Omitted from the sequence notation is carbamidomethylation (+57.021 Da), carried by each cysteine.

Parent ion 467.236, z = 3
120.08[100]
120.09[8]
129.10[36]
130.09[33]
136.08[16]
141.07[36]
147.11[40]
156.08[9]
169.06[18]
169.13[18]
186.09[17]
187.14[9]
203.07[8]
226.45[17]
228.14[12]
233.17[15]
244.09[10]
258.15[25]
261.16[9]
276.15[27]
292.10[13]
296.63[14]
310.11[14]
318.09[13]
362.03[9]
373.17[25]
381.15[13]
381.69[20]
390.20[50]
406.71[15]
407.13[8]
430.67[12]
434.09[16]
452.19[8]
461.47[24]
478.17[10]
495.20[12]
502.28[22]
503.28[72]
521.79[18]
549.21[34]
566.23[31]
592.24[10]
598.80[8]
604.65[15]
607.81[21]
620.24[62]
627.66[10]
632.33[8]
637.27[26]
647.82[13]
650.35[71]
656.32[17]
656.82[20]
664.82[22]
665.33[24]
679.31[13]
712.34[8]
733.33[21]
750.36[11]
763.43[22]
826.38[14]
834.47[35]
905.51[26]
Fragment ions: y1 = 147.11; y2 = 276.15; y3 = 390.20; y4 = 503.28; y5 = 650.35; y6 = 763.43; y7 = 834.47; y8 = 905.51; y9++ = 521.79; y11++ = 607.81; y12++ = 664.82; b2 = 186.09; b5 = 495.20; b6 = 566.23; b7 = 637.27; b8 = 750.36; y1-H2O = 129.10; y1-NH3 = 130.09; y2-H2O = 258.15; y3-NH3 = 373.17; y11-H2O++ = 598.80; y12-NH3++ = 656.32; b2-NH3 = 169.06; b5-NH3 = 478.17; b6-NH3 = 549.21; b7-NH3 = 620.24; b8-NH3 = 733.33; LN internal = 228.14; IF-CO internal = 233.17; NE internal = 244.09; IF internal = 261.16; GDH internal = 310.11; GDHA internal = 381.15; Imm-F = 120.08; y12-NH3++ 13C = 656.82; y12++ 13C = 665.33
Rank 1: ANGDHAAIFLNEK
Est. probability: 99%
Molecular formula: C61H94N18O20
Calculated mass: 1398.6892 Da
Intensity explained: 72%
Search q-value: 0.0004

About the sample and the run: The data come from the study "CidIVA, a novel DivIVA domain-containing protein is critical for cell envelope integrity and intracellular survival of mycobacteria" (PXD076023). Sample details: organism: Mycobacterium smegmatis; material: cell lysate immunoprecipitate; treatment: anti-FLAG pull-down; time: 12 h growth. The enzyme used for digestion was trypsin. Instrument = orbitrap; fragmentation = HCD.